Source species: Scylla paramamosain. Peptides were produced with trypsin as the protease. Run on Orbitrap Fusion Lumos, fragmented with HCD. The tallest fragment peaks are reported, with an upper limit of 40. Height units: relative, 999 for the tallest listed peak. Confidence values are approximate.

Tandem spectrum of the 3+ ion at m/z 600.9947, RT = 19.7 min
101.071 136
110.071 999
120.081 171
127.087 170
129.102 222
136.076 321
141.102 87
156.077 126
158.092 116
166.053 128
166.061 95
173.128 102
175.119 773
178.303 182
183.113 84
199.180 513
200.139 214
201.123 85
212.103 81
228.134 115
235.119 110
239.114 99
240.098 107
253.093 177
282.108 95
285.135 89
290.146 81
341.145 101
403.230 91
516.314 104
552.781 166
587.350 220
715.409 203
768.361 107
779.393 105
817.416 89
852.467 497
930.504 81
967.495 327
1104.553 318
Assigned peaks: 101.071 Q immonium; 110.071 H immonium; 158.092 y1-NH3; 175.119 y1; 199.180 a2; 253.093 internal-HD; 290.146 y2; 403.230 y3; 516.314 y4; 552.781 y9(2+); 587.350 y5; 715.409 y6; 779.393 y13-NH3(2+); 852.467 y7; 967.495 y8; 1104.553 y9
ID: LIQQTIHDHQALIDR
How sure: 99%
Modifications: none; Precursor error: -1.1 ppm; Share of listed intensity explained: 61%; Backbone bonds with an ion: 9 of 14; Organism: Scylla paramamosain; Peptide ends: one end was not made by the enzyme; Stretches of unproven order: L1-I6